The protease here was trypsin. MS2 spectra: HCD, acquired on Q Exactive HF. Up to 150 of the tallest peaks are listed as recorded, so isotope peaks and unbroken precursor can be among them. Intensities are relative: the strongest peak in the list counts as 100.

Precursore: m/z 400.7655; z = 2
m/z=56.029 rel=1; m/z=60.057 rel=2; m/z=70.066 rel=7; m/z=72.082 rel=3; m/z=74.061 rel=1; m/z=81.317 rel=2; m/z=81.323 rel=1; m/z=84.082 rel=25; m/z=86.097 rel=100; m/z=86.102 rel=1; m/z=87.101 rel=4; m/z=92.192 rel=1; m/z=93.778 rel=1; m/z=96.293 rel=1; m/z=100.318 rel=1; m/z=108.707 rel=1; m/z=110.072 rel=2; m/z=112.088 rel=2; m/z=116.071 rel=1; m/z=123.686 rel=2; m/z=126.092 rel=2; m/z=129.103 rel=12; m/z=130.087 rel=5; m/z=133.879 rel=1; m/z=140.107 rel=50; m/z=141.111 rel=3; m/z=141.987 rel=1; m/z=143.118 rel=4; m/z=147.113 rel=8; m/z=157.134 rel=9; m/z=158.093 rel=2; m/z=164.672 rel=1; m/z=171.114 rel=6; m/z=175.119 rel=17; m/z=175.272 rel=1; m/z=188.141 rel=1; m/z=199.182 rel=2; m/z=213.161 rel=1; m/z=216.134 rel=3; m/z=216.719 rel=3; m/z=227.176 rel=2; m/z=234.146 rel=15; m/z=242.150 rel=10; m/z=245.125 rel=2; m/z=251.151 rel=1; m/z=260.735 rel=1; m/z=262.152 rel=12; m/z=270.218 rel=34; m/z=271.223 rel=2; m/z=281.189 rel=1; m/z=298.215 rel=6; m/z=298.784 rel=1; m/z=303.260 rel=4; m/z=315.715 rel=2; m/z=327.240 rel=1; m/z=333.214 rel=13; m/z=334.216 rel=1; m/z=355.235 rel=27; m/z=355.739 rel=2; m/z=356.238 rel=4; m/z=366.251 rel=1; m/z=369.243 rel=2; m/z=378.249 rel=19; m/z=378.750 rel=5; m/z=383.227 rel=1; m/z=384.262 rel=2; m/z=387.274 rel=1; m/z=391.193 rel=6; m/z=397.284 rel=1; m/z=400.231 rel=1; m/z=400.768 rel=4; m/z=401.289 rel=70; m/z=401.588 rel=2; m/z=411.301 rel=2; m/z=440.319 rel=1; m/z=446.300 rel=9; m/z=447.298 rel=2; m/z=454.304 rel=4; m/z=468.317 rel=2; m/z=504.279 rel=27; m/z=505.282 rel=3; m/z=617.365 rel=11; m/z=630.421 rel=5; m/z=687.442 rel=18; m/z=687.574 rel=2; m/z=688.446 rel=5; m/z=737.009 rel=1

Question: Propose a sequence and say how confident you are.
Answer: LGK[Propionyl]IVSK
Reliability: very likely

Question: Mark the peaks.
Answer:
m/z 72.082: imm. V
m/z 84.082: imm. K-NH3
m/z 86.097: imm. L/I
m/z 87.101: imm. L/I M+1
m/z 129.103: y1-H2O
m/z 130.087: y1-NH3
m/z 143.118: a2
m/z 147.113: y1
m/z 171.114: b2
m/z 213.161: int(IV)
m/z 216.134: y2-H2O
m/z 234.146: y2
m/z 242.150: int(GK[Propionyl])
m/z 270.218: int(K[Propionyl]I-CO)
m/z 271.223: int(K[Propionyl]I-CO) M+1
m/z 298.215: int(K[Propionyl]I)
m/z 315.715: y5++
m/z 327.240: a3
m/z 333.214: y3
m/z 334.216: y3 M+1
m/z 355.235: b3
m/z 356.238: b3 M+1
m/z 397.284: int(K[Propionyl]IV)
m/z 400.768: p++
m/z 446.300: y4
m/z 454.304: int(GK[Propionyl]IV)
m/z 468.317: b4
m/z 630.421: y5
m/z 687.442: y6
m/z 688.446: y6 M+1

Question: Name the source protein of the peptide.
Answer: Calumenin (CALU, O43852), residues 73 to 79.